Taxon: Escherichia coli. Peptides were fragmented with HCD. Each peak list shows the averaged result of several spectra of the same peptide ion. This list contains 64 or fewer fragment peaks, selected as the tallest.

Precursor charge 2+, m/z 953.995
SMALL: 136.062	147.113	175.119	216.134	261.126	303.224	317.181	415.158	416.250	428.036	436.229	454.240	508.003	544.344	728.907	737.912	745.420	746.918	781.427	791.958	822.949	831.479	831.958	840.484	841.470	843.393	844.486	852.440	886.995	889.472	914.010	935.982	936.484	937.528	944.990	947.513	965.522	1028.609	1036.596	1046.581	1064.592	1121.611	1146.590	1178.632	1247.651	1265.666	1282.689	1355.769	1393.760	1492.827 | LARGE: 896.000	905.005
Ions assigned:
y1	147.113
y3	415.158
y8	843.393
y17++	889.472
b4	454.240
b8	852.440
b9	965.522
b10	1064.592
b11	1121.611
b12	1178.632
b13	1265.666
b14	1393.760
b15	1492.827
b15++	746.918
y3-H3PO4	317.181
y4-H3PO4	416.250
y5-H3PO4	544.344
y8-H3PO4	745.420
y9-H3PO4	844.486
y11-H3PO4	1028.609
y14-H3PO4	1355.769
y16-H3PO4++	791.958
y17-H3PO4++	840.484
b4-H2O	436.229
b9-H2O	947.513
b10-H2O	1046.581
b13-H2O	1247.651
b15-H2O++	737.912
b17-H3PO4++	831.958
a9	937.528
a10	1036.596
prec-H3PO4++	905.005
prec-H2O++	944.990
int(SK)	216.134
Proposed peptide: EPARPMVAIVGGSKVS[Phospho]TK, weak, 60%; or EPARPMVAIVGGSKVST[Phospho]K, weak, 40%
The fragments leave the site open.
From protein: Phosphoglycerate kinase (pgk, P0A799)
Location: 180-197
Organism: Escherichia coli